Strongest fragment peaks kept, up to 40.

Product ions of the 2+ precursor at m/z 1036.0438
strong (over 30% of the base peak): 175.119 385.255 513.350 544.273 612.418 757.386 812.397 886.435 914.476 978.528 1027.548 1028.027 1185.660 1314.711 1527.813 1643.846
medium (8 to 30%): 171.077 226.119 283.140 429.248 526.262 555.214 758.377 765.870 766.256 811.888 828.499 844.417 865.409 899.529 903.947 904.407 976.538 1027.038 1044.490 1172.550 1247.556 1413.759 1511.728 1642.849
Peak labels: y1 +R at 175.119, y3 +PL at 385.255, y4 +K at 513.350, y5 +V at 612.418, y7 +SE at 828.499, y8 +A at 899.529, y11 +SAQ at 1185.660, y12 +E at 1314.711, y13 +V at 1413.759, y14 +N at 1527.813, y15 +D at 1642.849, y17 2+ +GK at 914.476, y18 2+ +K at 978.528, b4 at 429.248, b5 +D at 544.273, b7 +NV at 757.386, b8 +E at 886.435, b10 +SA at 1044.490, b11 +Q at 1172.550, b2-H2O at 226.119, b3-H2O at 283.140, b5-H2O at 526.262, precursor-H2O 2+ at 1027.038, precursor-NH3 2+ at 1027.548, y15 13C at 1643.846
Leading candidate: DKGKDNVESAQASEVKPLR (confident, 99%)
Modifications: none
Chemical formula: C86H147N27O32
Calculated mass: 2070.0705 Da
Precursor mass error: +1.2 ppm
Matched intensity: 77%
Backbone bonds with an ion: 14 of 18
Organism: Homo sapiens
Observed mass: 2070.073 Da
Residues whose order the peaks leave open: G3-K4, S9-A10, S13-E14, P17-L18

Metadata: The biological source of the sample is Homo sapiens. Proteins were proteolysed with trypsin. Fragmented by HCD.